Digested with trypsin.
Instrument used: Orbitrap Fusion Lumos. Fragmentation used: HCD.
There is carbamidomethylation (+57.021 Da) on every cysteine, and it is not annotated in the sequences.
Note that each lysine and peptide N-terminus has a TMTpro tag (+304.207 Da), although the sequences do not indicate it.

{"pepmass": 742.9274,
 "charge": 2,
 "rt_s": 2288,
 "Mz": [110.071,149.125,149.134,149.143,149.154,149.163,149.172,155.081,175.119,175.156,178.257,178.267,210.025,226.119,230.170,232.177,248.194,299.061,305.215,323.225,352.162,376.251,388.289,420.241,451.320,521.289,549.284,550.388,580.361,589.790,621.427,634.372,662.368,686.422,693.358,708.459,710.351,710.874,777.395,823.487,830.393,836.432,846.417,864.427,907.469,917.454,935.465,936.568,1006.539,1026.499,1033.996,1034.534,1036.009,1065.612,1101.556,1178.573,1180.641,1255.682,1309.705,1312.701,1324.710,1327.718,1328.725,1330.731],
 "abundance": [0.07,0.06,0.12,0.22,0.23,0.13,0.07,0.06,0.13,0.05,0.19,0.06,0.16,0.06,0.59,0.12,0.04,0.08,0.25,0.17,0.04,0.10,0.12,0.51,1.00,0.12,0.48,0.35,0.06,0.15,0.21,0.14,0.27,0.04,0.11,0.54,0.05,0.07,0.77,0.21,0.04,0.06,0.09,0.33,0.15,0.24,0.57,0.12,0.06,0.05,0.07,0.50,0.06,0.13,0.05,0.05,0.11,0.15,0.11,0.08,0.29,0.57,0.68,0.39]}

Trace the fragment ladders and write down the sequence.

Precursor: m/z 742.9274; charge: 2+; neutral mass: 1483.840 Da.

y series, C-terminal end first, starting from the mass of water plus a proton (19.018):
y1 451.320: +432.302 = K(+304.21)
y2 550.388: +99.068 = V
y3 621.427: +71.039 = A
y4 708.459: +87.032 = S
y5 823.487: +115.028 = D
y6 936.568: +113.081 = L/I
y7 1065.612: +129.044 = E
From: last y ion; to: whole peptide (MH+); difference: 419.24 = D with the terminal +304.21

Series: b; read from: N-terminus; start: a proton (1.007):
b1 420.241: +419.234 = D with the terminal +304.21
b2 549.284: +129.043 = E
b3 662.368: +113.084 = L/I
b4 777.395: +115.027 = D
b5 864.427: +87.032 = S
b6 935.465: +71.038 = A
b7 1034.534: +99.069 = V
Spacing between the final b ion and MH+ minus water: 432.30 = K(+304.21)

Peptide matched to the spectrum: DEIDSAVK, computed mass 1483.838 Da. These steps cannot tell L from I.

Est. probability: 0.99
Ion assignments: 305.215 is intact tag | 420.241 is b1 | 451.320 is y1 | 521.289 is a2 | 549.284 is b2 | 550.388 is y2 | 621.427 is y3 | 634.372 is a3 | 662.368 is b3 | 708.459 is y4 | 777.395 is b4 | 823.487 is y5 | 836.432 is a5 | 846.417 is b5-H2O | 864.427 is b5 | 907.469 is a6 | 917.454 is b6-H2O | 935.465 is b6 | 936.568 is y6 | 1006.539 is a7 | 1034.534 is b7 | 1065.612 is y7